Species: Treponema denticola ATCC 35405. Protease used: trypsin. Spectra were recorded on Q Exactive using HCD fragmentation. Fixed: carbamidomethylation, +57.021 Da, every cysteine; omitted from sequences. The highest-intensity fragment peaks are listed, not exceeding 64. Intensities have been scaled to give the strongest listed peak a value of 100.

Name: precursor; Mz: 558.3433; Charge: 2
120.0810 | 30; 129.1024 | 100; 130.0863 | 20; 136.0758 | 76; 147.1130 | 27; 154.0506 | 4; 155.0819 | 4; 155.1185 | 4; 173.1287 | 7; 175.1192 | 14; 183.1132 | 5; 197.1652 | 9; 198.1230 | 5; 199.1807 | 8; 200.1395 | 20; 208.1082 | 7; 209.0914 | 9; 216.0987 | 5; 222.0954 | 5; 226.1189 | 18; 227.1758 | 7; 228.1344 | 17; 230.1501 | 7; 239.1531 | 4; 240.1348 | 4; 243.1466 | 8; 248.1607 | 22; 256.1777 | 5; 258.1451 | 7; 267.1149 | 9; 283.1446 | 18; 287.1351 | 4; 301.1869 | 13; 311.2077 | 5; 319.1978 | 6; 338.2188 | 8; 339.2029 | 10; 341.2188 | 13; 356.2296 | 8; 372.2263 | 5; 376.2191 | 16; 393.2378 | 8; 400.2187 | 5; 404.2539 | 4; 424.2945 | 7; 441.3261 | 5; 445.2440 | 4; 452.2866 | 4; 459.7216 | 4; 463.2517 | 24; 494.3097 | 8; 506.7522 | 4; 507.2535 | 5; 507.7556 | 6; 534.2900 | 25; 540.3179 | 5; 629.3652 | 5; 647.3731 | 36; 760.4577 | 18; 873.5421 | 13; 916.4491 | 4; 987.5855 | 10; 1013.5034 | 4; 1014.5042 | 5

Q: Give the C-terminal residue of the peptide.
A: Lysine, written K.

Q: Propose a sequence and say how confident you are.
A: KNLILASGATK
Assignment confidence: 0.99

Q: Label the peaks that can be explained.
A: y1-H2O = 129.1024; y1-NH3 = 130.0863; y1 = 147.1130; ASG internal = 216.0987; b2-NH3 = 226.1189; y2-H2O = 230.1501; b2 = 243.1466; y2 = 248.1607; ASGA internal = 287.1351; y3-H2O = 301.1869; y3 = 319.1978; b3-H2O = 338.2188; b3-NH3 = 339.2029; NLI internal = 341.2188; b3 = 356.2296; y4 = 376.2191; y5-H2O = 445.2440; b4-NH3 = 452.2866; y5 = 463.2517; y6 = 534.2900; y7-H2O = 629.3652; y7 = 647.3731; y8 = 760.4577; y9 = 873.5421; y10 = 987.5855

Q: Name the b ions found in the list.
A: b2 and b3.

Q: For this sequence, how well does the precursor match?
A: Referenced to the computed m/z of 558.3428, the error is +0.9 ppm.

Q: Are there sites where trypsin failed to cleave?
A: The count is 1, after K1.